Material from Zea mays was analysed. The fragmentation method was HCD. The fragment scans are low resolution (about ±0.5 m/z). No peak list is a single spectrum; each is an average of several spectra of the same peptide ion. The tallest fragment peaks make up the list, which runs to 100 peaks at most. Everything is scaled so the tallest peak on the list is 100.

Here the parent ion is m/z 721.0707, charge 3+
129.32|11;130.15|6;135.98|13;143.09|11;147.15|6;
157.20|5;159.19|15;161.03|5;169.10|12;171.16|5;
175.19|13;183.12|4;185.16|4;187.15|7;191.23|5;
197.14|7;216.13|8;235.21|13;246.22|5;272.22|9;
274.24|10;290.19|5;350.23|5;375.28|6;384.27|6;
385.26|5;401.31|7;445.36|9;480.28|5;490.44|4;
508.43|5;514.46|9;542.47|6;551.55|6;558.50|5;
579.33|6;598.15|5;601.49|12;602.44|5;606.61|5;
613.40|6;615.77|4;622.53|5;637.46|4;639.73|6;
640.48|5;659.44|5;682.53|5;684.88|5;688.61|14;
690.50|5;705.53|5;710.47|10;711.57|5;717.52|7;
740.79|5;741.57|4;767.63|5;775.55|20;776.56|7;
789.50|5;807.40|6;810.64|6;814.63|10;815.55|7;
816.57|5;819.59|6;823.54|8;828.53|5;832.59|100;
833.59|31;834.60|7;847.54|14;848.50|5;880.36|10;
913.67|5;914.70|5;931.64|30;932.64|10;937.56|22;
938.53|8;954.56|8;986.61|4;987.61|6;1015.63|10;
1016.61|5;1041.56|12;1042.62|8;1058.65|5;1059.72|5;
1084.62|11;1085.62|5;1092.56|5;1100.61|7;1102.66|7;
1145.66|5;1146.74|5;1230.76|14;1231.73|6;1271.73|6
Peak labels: 175.19 y1 | 401.31 y3 | 514.46 y4 | 601.49 y5 | 688.61 y6 | 775.55 y7 | 832.59 y8 | 931.64 y9 | 1146.74 y11 | 880.36 y17^2+ | 290.19 b3 | 637.46 b6 | 847.54 b8 | 1015.63 b10 | 508.43 b10^2+ | 1102.66 b11 | 1230.76 b12 | 937.56 b19^2+ | 157.20 y1-H2O | 814.63 y8-H2O | 171.16 b2-H2O | 272.22 b3-H2O | 1084.62 b11-H2O | 602.44 y5 13C | 776.56 y7 13C | 833.59 y8 13C | 848.50 b8 13C | 932.64 y9 13C | 1016.61 b10 13C | 1085.62 b11-H2O 13C | 1231.73 b12 13C
Sequence: TSTLPHPLPASQVGSSSIIIR
Conf.: 99%
Other possibilities: none found
PTMs: none
Monoisotopic mass: 2160.1903 Da
Order taken from the database: T1-T3, P5-H6, P7-L8, P9-A10